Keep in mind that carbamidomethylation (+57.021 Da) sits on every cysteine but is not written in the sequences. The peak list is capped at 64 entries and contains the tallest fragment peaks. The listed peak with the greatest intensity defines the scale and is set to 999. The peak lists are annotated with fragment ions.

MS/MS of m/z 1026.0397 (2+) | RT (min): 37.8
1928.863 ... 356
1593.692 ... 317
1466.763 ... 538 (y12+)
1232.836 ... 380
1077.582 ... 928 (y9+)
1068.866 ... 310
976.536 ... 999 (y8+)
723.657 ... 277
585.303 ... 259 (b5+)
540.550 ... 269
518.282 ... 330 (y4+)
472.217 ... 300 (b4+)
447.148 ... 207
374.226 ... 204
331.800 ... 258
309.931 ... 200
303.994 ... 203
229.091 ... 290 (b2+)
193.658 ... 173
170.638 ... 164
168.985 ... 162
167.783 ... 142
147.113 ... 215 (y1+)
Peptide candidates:
1. NNDKIEFLTPYVVEEIK (strong, 90%)
Modifications: none
Theoretical neutral mass: 2050.0623 Da
Bond coverage: 7 of 16
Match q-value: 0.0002
Neutral mass: 2050.065 Da
Order not fixed by the main ion series: D3-K4, E6-L8, P10-V13, E14-I16

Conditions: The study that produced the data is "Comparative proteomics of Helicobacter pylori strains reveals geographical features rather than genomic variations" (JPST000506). Sample conditions: organism: Helicobacter pylori. Enzyme: trypsin.